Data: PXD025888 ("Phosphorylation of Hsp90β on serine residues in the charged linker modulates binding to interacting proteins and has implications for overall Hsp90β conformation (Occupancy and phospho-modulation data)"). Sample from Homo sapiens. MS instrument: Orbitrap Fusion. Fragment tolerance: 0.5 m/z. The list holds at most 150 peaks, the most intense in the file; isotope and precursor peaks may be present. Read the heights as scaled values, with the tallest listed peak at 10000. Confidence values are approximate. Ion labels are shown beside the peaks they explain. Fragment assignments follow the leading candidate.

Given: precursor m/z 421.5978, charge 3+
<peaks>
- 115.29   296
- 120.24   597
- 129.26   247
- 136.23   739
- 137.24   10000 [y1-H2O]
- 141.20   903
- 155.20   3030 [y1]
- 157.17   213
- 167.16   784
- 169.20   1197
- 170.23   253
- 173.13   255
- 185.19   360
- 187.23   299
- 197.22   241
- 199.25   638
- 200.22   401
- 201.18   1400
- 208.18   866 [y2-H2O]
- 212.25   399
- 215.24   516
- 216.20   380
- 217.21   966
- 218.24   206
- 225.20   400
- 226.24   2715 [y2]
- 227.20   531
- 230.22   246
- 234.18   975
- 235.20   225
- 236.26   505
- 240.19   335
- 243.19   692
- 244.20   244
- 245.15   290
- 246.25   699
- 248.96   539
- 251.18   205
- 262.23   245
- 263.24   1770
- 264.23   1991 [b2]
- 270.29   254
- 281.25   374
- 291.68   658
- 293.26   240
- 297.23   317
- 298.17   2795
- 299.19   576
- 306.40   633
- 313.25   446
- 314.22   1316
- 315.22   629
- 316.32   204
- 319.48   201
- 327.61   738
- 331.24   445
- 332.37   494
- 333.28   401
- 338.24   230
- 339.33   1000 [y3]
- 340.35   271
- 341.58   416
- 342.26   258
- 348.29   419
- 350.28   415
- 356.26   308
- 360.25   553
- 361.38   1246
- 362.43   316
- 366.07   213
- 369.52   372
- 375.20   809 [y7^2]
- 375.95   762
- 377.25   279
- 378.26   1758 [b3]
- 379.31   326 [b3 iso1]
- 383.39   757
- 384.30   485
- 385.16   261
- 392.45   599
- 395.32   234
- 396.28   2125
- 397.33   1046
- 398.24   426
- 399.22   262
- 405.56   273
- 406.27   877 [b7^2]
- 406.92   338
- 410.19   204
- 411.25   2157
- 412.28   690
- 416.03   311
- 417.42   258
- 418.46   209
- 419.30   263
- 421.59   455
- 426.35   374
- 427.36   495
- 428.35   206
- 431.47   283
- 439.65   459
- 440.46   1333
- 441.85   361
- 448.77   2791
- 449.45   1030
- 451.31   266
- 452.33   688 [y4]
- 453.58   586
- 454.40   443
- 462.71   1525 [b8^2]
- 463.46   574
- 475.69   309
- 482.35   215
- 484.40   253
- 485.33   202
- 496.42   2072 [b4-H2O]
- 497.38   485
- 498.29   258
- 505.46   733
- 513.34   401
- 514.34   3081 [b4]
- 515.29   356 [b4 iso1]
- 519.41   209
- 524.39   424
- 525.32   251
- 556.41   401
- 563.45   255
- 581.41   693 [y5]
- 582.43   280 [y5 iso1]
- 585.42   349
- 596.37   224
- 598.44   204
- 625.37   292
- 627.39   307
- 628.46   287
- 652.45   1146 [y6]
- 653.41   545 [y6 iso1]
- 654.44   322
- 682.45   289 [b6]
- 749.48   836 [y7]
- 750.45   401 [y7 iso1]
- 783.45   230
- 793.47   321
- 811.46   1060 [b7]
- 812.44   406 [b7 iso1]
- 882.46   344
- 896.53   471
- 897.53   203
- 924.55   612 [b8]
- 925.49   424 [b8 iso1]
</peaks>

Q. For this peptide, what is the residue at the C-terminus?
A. K = lysine.

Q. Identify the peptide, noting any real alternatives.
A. R(+10)PNK(+8)PAELIAK(+8) - 99%

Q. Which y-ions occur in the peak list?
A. y1, y2, y3, y4, y5, y6 and y7.

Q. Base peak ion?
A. m/z 137.24 corresponds to y1-H2O, i.e. the last residue (K), charge 1+ after loss of water.

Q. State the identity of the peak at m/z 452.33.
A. m/z 452.33 represents y4, namely the last 4 residues (LIAK), charge 1+.

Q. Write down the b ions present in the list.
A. b2, b3, b4, b6, b7 and b8.